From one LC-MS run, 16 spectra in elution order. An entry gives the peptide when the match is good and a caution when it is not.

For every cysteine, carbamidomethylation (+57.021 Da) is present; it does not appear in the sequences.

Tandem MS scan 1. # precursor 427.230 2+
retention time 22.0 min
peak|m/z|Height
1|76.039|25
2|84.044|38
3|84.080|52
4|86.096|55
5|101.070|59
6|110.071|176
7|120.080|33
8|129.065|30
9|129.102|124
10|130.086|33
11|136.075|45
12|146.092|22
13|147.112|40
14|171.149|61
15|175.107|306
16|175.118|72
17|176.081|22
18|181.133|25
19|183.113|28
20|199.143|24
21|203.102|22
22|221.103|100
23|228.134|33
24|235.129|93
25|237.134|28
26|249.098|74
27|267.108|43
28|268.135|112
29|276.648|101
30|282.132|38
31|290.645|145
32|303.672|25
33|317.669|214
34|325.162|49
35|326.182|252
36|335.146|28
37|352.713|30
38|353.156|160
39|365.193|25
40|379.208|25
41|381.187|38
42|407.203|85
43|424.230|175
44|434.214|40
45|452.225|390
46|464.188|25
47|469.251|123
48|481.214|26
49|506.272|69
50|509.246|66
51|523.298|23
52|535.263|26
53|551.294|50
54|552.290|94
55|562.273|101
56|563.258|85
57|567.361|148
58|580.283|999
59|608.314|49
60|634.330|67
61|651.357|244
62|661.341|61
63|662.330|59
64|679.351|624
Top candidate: AGSHVQVVG (prob. 0.99)
Modifications: none | Monoisotopic mass: 852.4454 Da | Specificity: one end was not made by the enzyme
Peak assignments:
76.039 y1
84.044 immonium Q-NH3
101.070 a2
110.071 immonium H
129.065 b2
171.149 internal-VV-CO
175.107 y2
199.143 internal-VV
228.134 internal-VQ
237.134 internal-HV
282.132 b6-NH3++
290.645 b6++
325.162 a4
335.146 b4-H2O
353.156 b4
365.193 internal-HVQ
381.187 internal-GSHV
424.230 a5
434.214 b5-H2O
452.225 b5
552.290 a6
562.273 b6-H2O
563.258 b6-NH3
580.283 b6
651.357 a7
661.341 b7-H2O
662.330 b7-NH3
679.351 b7

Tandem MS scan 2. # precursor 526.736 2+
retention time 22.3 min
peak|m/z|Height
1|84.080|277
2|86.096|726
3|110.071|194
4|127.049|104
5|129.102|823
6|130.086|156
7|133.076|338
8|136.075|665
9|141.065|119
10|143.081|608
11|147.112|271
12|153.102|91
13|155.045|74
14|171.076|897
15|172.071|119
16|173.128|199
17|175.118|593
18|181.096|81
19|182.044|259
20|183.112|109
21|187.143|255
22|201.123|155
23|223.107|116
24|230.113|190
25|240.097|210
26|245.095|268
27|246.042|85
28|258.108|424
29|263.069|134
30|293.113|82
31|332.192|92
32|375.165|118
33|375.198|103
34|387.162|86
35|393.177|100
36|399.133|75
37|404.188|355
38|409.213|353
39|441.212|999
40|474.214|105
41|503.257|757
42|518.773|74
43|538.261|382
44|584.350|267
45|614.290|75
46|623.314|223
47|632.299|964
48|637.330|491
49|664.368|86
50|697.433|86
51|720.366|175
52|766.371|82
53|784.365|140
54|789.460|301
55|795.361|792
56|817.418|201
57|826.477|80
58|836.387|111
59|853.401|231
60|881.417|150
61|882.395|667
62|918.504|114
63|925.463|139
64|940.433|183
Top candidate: (+26)-SGSYEVNDR (prob. 0.85); or other (prob. 0.15)
Modifications: an acetaldehyde adduct on the N-terminus | Monoisotopic mass: 1051.4571 Da
Peak assignments:
136.075 immonium Y
143.081 a2
171.076 b2
175.118 y1
230.113 a3
240.097 b3-H2O
258.108 b3
293.113 internal-YE
387.162 y3-NH3
404.188 y3
503.257 y4
614.290 y5-H2O
632.299 y5
795.361 y6
882.395 y7

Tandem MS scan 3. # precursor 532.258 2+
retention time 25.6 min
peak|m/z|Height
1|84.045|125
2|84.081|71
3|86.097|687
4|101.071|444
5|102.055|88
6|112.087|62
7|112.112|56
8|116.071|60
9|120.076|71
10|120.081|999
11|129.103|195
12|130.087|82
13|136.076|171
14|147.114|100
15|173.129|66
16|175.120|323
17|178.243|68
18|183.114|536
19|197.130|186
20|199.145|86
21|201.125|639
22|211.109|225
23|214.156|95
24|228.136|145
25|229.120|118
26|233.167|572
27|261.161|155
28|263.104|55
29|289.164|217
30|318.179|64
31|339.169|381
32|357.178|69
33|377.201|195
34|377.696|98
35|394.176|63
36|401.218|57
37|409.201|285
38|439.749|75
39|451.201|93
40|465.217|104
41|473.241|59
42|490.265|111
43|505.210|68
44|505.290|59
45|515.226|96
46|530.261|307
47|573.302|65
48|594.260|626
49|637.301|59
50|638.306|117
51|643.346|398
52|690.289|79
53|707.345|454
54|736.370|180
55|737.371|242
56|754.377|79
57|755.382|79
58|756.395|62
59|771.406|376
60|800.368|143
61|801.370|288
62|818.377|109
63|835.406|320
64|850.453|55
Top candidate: EVQIEM(ox)E(me)R (prob. 0.80); or EVQIE(me)M(ox)ER (prob. 0.10)
The doubt is over which residue is modified.
Peak assignments for the leading candidate:
84.045 immonium E-H2O
86.097 immonium L/I
101.071 immonium Q
102.055 a1
112.087 immonium R-NH3
175.120 y1
201.125 a2
211.109 b2-H2O
229.120 b2
318.179 y2
339.169 b3-H2O
357.178 b3
401.218 y3-CH4SO
409.201 y6-H2O++
465.217 y3
530.261 y4-CH4SO
594.260 y4
643.346 y5-CH4SO
707.345 y5
771.406 y6-CH4SO
818.377 y6-NH3
835.406 y6

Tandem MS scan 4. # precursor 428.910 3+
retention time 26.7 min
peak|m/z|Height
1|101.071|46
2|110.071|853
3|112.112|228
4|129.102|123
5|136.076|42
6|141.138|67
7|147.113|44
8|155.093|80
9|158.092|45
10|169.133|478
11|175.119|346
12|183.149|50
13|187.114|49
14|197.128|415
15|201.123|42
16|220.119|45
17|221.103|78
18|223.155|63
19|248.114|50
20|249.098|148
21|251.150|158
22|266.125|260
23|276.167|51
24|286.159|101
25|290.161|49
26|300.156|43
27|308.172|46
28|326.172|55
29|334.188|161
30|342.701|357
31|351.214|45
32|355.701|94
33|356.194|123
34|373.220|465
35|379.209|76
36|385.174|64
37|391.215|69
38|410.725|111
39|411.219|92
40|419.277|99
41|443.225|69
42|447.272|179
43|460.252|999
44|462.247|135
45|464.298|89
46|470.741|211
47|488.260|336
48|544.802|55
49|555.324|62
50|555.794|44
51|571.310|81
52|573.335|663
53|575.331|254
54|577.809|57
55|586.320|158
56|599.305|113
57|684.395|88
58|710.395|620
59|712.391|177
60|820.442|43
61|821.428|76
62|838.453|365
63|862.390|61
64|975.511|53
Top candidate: (+26)-IGLHQHLSPTR (prob. 0.85); or other (prob. 0.15)
Modifications: an acetaldehyde adduct on the N-terminus | Monoisotopic mass: 1283.7099 Da
Peak assignments:
101.071 immonium Q
110.071 immonium H
112.112 a1
158.092 y1-NH3
169.133 a2
175.119 y1
187.114 y3++
197.128 b2
201.123 internal-LS
223.155 internal-LH-CO
251.150 internal-LH
266.125 internal-HQ
276.167 y2
308.172 internal-GLH
355.701 y6++
356.194 y3-NH3
373.220 y3
379.209 internal-LHQ
410.725 y7-H2O++
411.219 y7-NH3++
419.277 a4
443.225 y4-NH3
447.272 b4
460.252 y4
488.260 y8++
544.802 y9++
555.324 y5-H2O
573.335 y5
575.331 b5
684.395 a6
710.395 y6
712.391 b6
820.442 y7-H2O
821.428 y7-NH3
838.453 y7
975.511 y8

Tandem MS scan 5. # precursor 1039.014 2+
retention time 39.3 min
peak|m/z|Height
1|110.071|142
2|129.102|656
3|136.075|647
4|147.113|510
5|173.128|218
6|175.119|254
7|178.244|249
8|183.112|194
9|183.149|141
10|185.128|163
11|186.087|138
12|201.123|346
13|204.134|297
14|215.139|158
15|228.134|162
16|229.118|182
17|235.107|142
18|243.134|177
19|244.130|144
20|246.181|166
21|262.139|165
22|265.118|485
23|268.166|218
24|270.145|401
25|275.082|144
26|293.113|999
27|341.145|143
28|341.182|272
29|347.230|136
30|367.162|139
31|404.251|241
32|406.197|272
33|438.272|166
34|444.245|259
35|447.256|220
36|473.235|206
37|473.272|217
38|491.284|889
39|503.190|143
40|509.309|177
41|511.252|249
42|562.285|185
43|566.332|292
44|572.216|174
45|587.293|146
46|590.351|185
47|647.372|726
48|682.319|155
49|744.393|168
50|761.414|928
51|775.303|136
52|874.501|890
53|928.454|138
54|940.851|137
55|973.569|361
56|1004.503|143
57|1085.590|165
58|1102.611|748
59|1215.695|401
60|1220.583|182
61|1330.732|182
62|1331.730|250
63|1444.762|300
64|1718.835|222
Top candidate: no peptide assigned

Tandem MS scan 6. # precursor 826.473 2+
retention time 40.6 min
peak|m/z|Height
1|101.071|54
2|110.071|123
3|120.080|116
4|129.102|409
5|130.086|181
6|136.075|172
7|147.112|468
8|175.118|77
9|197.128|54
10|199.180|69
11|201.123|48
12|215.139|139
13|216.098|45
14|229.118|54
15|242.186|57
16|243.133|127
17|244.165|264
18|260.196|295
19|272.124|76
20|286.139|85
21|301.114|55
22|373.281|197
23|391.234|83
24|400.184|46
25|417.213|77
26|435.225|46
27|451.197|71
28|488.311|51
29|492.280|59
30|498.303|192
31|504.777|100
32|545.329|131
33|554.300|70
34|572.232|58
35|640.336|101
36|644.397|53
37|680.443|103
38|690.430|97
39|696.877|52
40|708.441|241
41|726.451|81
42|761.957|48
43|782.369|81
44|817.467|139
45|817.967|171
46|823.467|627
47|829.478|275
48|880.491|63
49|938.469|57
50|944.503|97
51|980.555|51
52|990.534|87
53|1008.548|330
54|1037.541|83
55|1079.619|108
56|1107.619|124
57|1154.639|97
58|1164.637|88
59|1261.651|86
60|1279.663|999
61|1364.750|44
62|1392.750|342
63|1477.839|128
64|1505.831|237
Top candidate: EIVRPIN(deam)GQVGDLLK (prob. 0.99)
Modifications: deamidation on N7 | Monoisotopic mass: 1650.9305 Da
Peak assignments:
101.071 immonium Q
129.102 y1-H2O
130.086 y1-NH3
147.112 y1
201.123 internal-IN(deam)-CO
215.139 a2
229.118 internal-IN(deam)
242.186 y2-H2O
243.133 b2
260.196 y2
272.124 internal-VGD
286.139 internal-IN(deam)G
301.114 internal-N(deam)GQ
373.281 y3
400.184 internal-N(deam)GQV
488.311 y4
498.303 b4
504.777 b9++
545.329 y5
640.336 b12++
644.397 y6
680.443 a6
690.430 b6-H2O
696.877 b13++
708.441 b6
761.957 y14++
817.467 precursor-H2O++
817.967 precursor-H2O++ isotope
823.467 b7
829.478 y8
880.491 b8
944.503 y9
980.555 a9
990.534 b9-H2O
1008.548 b9
1079.619 a10
1107.619 b10
1154.639 y11
1164.637 b11
1261.651 b12-H2O
1279.663 b12
1364.750 a13
1392.750 b13
1477.839 a14
1505.831 b14

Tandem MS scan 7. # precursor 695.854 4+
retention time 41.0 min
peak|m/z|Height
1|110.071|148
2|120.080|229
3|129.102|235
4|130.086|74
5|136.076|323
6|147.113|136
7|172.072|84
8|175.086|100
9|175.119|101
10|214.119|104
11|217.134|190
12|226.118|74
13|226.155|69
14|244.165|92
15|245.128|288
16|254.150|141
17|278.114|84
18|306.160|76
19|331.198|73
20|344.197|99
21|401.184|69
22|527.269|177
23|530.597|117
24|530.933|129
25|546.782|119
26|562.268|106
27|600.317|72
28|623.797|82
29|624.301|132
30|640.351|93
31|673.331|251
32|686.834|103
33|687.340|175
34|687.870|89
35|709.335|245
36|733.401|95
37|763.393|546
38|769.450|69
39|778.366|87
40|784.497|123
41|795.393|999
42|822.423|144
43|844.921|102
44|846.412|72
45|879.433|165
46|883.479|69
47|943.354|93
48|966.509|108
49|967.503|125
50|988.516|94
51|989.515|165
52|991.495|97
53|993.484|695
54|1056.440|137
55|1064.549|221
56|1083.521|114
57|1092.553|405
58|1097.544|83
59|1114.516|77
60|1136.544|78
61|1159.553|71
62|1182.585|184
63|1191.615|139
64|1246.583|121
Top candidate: RLM(diox)EFLGNVVPFVSEM(ox)DKIHNTR (prob. 0.85); or other (prob. 0.15)
Modifications: dioxidation on M3 and oxidation on M16 | Monoisotopic mass: 2779.3786 Da
Peak assignments:
110.071 immonium H
120.080 immonium F
172.072 internal-GN
175.119 y1
214.119 y5+++
217.134 internal-PF-CO
245.128 internal-PF
344.197 internal-VPF
527.269 y4
530.597 y13+++
530.933 y13+++ isotope
546.782 b9++
562.268 b4
623.797 y10++
640.351 y5
673.331 y11++
709.335 b5
763.393 y13-CH4SO++
795.393 y13++
822.423 b6
844.921 y14++
879.433 b7
883.479 y7
966.509 y8-CH4SO
993.484 b8
1092.553 b9
1159.553 y9
1182.585 y10-CH4SO
1191.615 b10
1246.583 y10

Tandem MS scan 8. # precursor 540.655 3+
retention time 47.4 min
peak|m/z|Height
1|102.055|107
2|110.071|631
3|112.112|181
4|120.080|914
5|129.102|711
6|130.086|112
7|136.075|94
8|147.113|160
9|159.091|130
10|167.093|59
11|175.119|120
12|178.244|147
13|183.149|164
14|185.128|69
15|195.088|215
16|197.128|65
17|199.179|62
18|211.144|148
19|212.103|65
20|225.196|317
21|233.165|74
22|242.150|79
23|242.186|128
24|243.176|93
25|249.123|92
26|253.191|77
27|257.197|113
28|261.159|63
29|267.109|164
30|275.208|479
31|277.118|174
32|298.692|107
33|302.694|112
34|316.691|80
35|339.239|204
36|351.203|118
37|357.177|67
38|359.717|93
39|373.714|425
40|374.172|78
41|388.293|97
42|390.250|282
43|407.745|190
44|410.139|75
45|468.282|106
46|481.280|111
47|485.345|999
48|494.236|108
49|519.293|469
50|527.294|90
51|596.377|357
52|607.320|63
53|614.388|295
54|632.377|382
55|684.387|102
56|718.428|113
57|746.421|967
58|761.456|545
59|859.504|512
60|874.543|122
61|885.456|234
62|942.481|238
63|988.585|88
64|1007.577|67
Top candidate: (+26)-LLHELNLFEPIKK (prob. 0.85); or other (prob. 0.15)
Modifications: an acetaldehyde adduct on the N-terminus | Monoisotopic mass: 1618.9447 Da
Peak assignments:
102.055 immonium E
110.071 immonium H
112.112 a1
120.080 immonium F
129.102 y1-H2O
130.086 y1-NH3
147.113 y1
183.149 internal-PI-CO
211.144 internal-PI
225.196 a2
233.165 internal-LF-CO
242.186 internal-IK
243.176 y4++
249.123 internal-FE-CO
253.191 b2
257.197 y2-H2O
261.159 internal-LF
267.109 internal-HE
275.208 y2
277.118 internal-FE
298.692 y5-H2O++
316.691 b5++
339.239 internal-PIK
357.177 internal-ELN
373.714 b6++
374.172 internal-FEP
388.293 y3
390.250 b3
468.282 internal-EPIK
485.345 y4
494.236 internal-HELN
519.293 b4
596.377 y5-H2O
614.388 y5
632.377 b5
684.387 y11++
718.428 a6
746.421 b6
761.456 y6
859.504 b7
874.543 y7
988.585 y8

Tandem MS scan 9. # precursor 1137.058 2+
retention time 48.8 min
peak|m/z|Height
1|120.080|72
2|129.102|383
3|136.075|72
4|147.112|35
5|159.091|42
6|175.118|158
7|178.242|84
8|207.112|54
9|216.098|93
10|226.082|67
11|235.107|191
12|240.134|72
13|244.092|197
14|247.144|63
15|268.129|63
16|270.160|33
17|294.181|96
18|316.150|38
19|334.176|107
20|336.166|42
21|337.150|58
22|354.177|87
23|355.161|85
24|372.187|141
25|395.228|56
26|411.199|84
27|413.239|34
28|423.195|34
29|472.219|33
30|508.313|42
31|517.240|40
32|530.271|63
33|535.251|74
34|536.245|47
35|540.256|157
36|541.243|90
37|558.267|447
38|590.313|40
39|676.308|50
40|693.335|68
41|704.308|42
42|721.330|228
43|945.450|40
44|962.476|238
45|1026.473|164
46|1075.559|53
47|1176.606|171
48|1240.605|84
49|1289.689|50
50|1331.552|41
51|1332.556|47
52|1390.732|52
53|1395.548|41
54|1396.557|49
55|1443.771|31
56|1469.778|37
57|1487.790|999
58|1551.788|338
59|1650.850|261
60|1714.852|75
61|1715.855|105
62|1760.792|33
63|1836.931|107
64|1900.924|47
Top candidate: NEKWYPTITIPVM(ox)VYMDR as its M+1 isotope (prob. 0.50); or NEKWYPTITIPVMVYM(ox)DR as its M+1 isotope (prob. 0.40)
The doubt is over which residue is modified.
Peak assignments for the leading candidate:
136.075 immonium Y
159.091 immonium W
175.118 y1
216.098 a2
226.082 b2-H2O
244.092 b2
354.177 b3-H2O
355.161 b3-NH3
372.187 b3
413.239 internal-PTIT
530.271 a4
540.256 b4-H2O
541.243 b4-NH3
558.267 b4
693.335 a5
704.308 b5-NH3
721.330 b5
962.476 y8-CH4SO
1026.473 y8
1075.559 y9-CH4SO
1176.606 y10-CH4SO
1240.605 y10
1289.689 y11-CH4SO
1390.732 y12-CH4SO
1487.790 y13-CH4SO
1551.788 y13
1650.850 y14-CH4SO
1714.852 y14
1715.855 y14 isotope
1836.931 y15-CH4SO
1900.924 y15

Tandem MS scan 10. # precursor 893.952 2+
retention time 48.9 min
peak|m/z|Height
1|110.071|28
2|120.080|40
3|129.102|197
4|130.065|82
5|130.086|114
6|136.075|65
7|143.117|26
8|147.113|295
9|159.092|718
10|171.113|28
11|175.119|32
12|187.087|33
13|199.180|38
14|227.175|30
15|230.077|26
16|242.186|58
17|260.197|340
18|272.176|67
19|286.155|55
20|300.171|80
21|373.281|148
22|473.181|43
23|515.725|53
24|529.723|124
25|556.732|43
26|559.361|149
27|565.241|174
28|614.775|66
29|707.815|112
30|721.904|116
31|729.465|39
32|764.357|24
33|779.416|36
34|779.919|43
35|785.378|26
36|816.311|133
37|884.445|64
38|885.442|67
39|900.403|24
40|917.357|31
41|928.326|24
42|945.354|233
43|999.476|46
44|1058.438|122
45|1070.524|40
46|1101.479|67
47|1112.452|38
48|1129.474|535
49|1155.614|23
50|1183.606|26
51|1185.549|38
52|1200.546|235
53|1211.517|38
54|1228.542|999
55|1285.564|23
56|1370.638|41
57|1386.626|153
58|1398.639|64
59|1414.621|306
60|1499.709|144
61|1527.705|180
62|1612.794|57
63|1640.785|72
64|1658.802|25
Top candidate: NDDERADEIAVWLLK (prob. 0.99)
Modifications: none | Monoisotopic mass: 1785.8897 Da | Specificity: one end was not made by the enzyme
Peak assignments:
129.102 y1-H2O
130.086 y1-NH3
143.117 internal-AV-CO
147.113 y1
159.092 immonium W
171.113 internal-AV
199.180 internal-LL-CO
227.175 internal-LL
230.077 b2
242.186 y2-H2O
260.197 y2
272.176 internal-WL-CO
286.155 internal-VW
300.171 internal-WL
373.281 y3
473.181 b8++
529.723 b9++
556.732 b10-NH3++
559.361 y4
565.241 b10++
614.775 b11++
707.815 b12++
721.904 y12++
729.465 y6
764.357 b13++
779.416 y13++
779.919 y13++ isotope
816.311 b7
885.442 precursor-NH3++
917.357 a8
928.326 b8-NH3
945.354 b8
1058.438 b9
1101.479 a10
1112.452 b10-NH3
1129.474 b10
1200.546 a11
1211.517 b11-NH3
1228.542 b11
1386.626 a12
1414.621 b12
1499.709 a13
1527.705 b13
1612.794 a14
1640.785 b14

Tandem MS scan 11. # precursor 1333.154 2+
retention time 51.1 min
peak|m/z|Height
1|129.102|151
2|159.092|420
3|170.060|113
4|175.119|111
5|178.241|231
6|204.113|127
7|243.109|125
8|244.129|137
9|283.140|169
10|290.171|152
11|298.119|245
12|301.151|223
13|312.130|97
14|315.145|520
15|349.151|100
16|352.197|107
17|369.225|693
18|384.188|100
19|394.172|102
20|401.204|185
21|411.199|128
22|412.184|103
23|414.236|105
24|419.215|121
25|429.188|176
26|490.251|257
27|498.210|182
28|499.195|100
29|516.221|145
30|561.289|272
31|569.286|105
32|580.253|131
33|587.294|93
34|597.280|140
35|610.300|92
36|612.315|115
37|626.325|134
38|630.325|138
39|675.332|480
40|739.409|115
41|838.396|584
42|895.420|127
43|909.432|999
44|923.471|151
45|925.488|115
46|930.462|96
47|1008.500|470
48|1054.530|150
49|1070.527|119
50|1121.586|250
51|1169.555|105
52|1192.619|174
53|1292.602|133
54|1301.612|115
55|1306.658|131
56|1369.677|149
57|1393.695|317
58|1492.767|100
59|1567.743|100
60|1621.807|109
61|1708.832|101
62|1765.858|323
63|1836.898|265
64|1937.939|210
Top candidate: WQNSVLTAGSEVSNALVAYNAAEE(me)K (prob. 0.85); or other (prob. 0.15)
Modifications: methylation on E24 | Monoisotopic mass: 2664.3031 Da
Peak assignments:
129.102 y1-H2O
159.092 immonium W
243.109 internal-QN
283.140 internal-NSV-H2O
290.171 y2
298.119 b2-NH3
301.151 internal-NSV
315.145 b2
349.151 internal-AYN
401.204 y3-H2O
414.236 internal-NSVL
419.215 y3
429.188 b3
490.251 y4
498.210 b4-H2O
499.195 b4-NH3
516.221 b4
561.289 y5
597.280 b5-H2O
675.332 y6
838.396 y7
909.432 y8
1008.500 y9
1121.586 y10
1192.619 y11
1306.658 y12
1393.695 y13
1492.767 y14
1621.807 y15
1708.832 y16
1765.858 y17
1836.898 y18
1937.939 y19

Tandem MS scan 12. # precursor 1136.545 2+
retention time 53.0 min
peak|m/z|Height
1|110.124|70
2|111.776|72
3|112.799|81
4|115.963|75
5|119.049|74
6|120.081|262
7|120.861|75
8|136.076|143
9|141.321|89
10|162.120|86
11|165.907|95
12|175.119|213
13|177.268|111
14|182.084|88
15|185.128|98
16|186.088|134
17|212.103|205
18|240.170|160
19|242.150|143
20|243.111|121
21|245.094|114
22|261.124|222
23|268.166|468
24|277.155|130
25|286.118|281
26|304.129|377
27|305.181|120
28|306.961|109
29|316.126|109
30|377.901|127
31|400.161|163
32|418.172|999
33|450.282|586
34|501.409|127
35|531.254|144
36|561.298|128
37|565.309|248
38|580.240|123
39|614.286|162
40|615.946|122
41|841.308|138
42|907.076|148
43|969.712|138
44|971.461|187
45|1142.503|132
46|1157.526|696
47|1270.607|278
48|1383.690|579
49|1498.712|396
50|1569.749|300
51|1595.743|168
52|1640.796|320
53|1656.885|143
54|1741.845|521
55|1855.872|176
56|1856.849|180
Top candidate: (ac)-FNNITAADLLGEQYDDFRK (prob. 0.75); or other (prob. 0.25)
Peak assignments:
120.081 immonium F
136.076 immonium Y
286.118 b2-H2O
304.129 b2
400.161 b3-H2O
418.172 b3
450.282 y3
531.254 b4
565.309 y4
614.286 b5-H2O
971.461 y7
1157.526 y9
1270.607 y10
1383.690 y11
1498.712 y12
1569.749 y13
1640.796 y14
1741.845 y15

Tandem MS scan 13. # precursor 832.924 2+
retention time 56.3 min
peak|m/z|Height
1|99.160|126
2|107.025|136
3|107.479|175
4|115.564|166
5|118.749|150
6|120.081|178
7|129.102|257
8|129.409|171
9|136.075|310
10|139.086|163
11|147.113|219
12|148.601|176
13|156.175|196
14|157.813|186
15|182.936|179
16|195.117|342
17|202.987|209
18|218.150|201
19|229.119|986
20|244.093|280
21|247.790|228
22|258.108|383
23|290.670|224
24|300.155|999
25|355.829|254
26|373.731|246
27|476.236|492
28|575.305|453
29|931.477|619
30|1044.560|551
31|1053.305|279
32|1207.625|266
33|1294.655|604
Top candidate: unidentified

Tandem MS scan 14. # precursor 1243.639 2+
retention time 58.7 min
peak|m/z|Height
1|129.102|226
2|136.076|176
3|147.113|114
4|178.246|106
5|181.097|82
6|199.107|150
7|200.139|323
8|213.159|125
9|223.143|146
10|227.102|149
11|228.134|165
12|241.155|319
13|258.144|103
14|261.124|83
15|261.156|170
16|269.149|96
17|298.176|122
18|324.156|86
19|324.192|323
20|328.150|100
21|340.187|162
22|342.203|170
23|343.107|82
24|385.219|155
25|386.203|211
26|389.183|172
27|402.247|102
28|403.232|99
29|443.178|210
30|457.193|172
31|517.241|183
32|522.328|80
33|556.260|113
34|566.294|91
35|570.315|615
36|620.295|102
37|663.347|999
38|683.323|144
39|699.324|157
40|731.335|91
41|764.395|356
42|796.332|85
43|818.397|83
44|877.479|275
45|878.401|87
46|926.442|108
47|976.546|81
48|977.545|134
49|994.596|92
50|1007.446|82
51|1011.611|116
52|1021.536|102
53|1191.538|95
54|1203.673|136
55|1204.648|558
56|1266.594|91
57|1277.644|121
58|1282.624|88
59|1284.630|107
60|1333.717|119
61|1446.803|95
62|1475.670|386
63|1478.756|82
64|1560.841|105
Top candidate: (+26)-LTTIDLSKLPELEEFYGSYNK (prob. 0.40); or other (prob. 0.60)
Peak assignments:
129.102 y1-H2O
136.076 immonium Y
147.113 y1
213.159 a2
223.143 b2-H2O
241.155 b2
261.156 y2
324.192 b3-H2O
340.187 internal-LPE
342.203 b3
570.315 b5
731.335 y6
878.401 y7
1007.446 y8
1011.611 b9
1475.670 y12

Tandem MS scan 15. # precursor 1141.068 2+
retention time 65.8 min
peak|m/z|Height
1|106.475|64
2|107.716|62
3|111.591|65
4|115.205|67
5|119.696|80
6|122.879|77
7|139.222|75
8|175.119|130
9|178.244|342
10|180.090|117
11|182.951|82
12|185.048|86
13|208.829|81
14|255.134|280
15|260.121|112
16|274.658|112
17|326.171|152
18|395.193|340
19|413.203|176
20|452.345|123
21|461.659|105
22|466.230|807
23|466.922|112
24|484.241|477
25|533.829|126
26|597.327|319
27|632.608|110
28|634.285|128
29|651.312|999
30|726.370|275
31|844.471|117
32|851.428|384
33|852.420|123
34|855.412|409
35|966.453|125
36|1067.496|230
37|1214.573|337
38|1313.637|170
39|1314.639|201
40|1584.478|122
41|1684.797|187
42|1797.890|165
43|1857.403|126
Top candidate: (+26)-VEASAIEEIVFTDSIPYTDR (prob. 0.90)
Modifications: an acetaldehyde adduct on the N-terminus | Monoisotopic mass: 2280.1162 Da
Peak assignments:
175.119 y1
255.134 b2
326.171 b3
395.193 b4-H2O
413.203 b4
466.230 b5-H2O
484.241 b5
597.327 b6
634.285 y5-NH3
651.312 y5
726.370 b7
851.428 y7
855.412 b8
966.453 y8
1067.496 y9
1214.573 y10
1313.637 y11
1314.639 y11 isotope
1684.797 y14
1797.890 y15

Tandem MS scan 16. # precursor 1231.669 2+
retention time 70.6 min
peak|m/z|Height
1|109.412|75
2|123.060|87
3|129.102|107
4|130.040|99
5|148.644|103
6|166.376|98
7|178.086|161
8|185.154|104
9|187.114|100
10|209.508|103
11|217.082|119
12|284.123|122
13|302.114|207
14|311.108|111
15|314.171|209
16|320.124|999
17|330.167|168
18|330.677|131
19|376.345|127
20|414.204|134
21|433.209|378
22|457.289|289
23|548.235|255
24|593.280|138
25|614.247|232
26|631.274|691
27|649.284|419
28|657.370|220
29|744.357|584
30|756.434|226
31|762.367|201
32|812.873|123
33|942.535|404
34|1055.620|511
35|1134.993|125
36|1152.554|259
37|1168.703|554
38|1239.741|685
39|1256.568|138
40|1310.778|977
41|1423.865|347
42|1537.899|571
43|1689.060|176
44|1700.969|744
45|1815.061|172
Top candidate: (ac)-YNIDTIYNLAALLSVVAEGKPR (prob. 0.90)
Modifications: acetylation on the N-terminus | Monoisotopic mass: 2461.3217 Da
Peak assignments:
178.086 a1
217.082 internal-DT
302.114 b2-H2O
320.124 b2
330.167 internal-IDT
433.209 b3
457.289 y4
548.235 b4
631.274 b5-H2O
649.284 b5
657.370 y6
744.357 b6-H2O
756.434 y7
762.367 b6
942.535 y9
1055.620 y10
1152.554 b9
1168.703 y11
1239.741 y12
1310.778 y13
1423.865 y14
1537.899 y15
1700.969 y16

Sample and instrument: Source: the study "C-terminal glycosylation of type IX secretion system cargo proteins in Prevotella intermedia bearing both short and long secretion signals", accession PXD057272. Source species: Prevotella intermedia ATCC 25611 = DSM 20706. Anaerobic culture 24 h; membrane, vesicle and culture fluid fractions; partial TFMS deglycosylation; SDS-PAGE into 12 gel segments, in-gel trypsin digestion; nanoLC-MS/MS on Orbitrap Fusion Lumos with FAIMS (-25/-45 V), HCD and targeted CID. The sample: strain: ATCC 25611; medium: brain-heart infusion and tryptic soy broth with hemin, vitamin K and cysteine; time: 24 h growth. The proteins were cleaved with trypsin. MS instrument: Orbitrap Fusion Lumos.